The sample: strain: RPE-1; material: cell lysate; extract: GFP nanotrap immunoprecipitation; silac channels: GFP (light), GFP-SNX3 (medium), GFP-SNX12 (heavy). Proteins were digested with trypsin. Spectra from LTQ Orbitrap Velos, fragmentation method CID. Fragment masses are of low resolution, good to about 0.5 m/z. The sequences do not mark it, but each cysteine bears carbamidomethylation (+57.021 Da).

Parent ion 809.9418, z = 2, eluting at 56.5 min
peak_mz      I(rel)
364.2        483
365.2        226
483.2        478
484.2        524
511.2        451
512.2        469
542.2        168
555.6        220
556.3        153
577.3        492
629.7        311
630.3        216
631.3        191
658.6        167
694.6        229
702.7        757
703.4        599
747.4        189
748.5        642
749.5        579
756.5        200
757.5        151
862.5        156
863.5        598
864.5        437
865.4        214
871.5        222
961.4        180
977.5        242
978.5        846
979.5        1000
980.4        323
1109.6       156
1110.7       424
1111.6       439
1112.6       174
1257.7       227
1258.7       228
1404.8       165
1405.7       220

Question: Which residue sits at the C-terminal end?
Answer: Arginine, R.

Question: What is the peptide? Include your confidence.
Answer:
1. TIFFK[Label:2H(4)]DDGNYK[Label:2H(4)]TR[Label:13C(6)] (99%)

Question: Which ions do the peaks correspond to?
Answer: 978.5 = y8 | 748.5 = y6 | 863.5 = y7 | 577.3 = y4 | 1110.7 = y9 | 629.7 = y10^2+ | 1257.7 = y10 | 871.5 = b7 | 756.5 = b6 | 961.4 = y8-NH3 | 1404.8 = y11